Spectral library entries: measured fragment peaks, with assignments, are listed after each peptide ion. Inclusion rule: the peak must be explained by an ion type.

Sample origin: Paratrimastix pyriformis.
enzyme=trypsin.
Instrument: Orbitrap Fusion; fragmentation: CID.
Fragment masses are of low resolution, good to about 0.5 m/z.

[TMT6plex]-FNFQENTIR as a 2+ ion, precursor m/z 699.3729
349.29 8 a1
377.33 15 b1
486.30 11 y4-17
491.34 19 b2
503.31 42 y4
632.33 7 y5
638.29 16 b3
690.72 100 prec-18^2
760.33 12 y6
766.37 32 b4
867.42 7 a5
895.48 48 b5
907.49 16 y7
992.43 6 b6-17
1004.59 6 y8-17
1009.53 13 b6
1021.64 41 y8
1092.67 9 b7-18
1110.73 27 b7
1205.76 8 b8-18
1223.86 23 b8
Assignment confidence: 0.99

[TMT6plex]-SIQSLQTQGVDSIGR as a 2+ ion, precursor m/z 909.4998
317.24 17 b1
402.33 10 a2
412.36 5 b2-18
414.23 5 y4-18
430.35 23 b2
432.27 93 y4
433.21 7 y4 iso1
530.32 10 a3 or y5-17
547.30 11 y5
558.36 38 b3
617.35 6 a4
627.35 9 b4-18
645.34 31 b4
646.38 5 y6
703.43 29 y7
730.52 9 a5
740.47 13 b5-18
758.45 39 b5
814.45 12 y8-17
831.45 10 y8
886.60 50 b6
900.39 52 prec-18^2
932.59 37 y9
987.68 19 b7
1042.63 5 y10-18
1043.68 17 y10-17
1060.56 30 y10
1097.78 9 b8-18
1115.72 21 b8
1172.75 13 b9
1173.69 26 y11
1260.82 50 y12
1261.66 8 y12 iso1
1271.85 22 b10
1368.92 8 b11-18
1371.82 14 y13-17
1386.89 100 b11
1388.81 39 y13
1389.70 6 y13 iso1
1473.88 6 b12
1501.97 22 y14
1587.01 6 b13
1644.04 6 b14
Assignment confidence: 0.99

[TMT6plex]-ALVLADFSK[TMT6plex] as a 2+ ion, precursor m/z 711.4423
273.31 7 a1
301.27 26 b1
376.27 13 y1
386.25 7 a2
414.32 48 b2
415.40 2 b2 iso1
463.29 17 y2
485.40 10 a3
513.36 65 b3
514.29 5 b3 iso1
598.41 3 a4
610.35 100 y3
611.33 9 y3 iso1
626.40 46 b4
627.37 2 b4 iso1
697.45 22 b5
698.38 3 b5 iso1
702.40 18 prec-18^2
725.51 30 y4
796.46 54 y5
812.50 83 b6
909.67 71 y6
931.60 2 a7
959.70 12 b7
1008.71 38 y7
1028.70 2 b8-18
1046.71 9 b8
1121.82 26 y8
Assignment confidence: 0.99

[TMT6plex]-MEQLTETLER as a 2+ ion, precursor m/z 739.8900
333.29 22 a1
361.21 33 b1
462.33 12 a2
472.26 11 b2-18
490.28 69 b2
518.29 88 y4
618.27 50 b3
647.38 16 y5
703.45 14 a4
730.75 100 prec-18^2
748.30 25 y6
814.38 15 b5-18
832.44 48 b5
861.41 28 y7
933.55 10 a6
943.50 14 b6-18
961.54 80 b6
971.55 11 y8-18
989.57 69 y8
990.74 14 y8 iso1
1044.55 27 b7-18
1062.64 43 b7
1118.65 58 y9
1175.69 18 b8
Assignment confidence: 0.99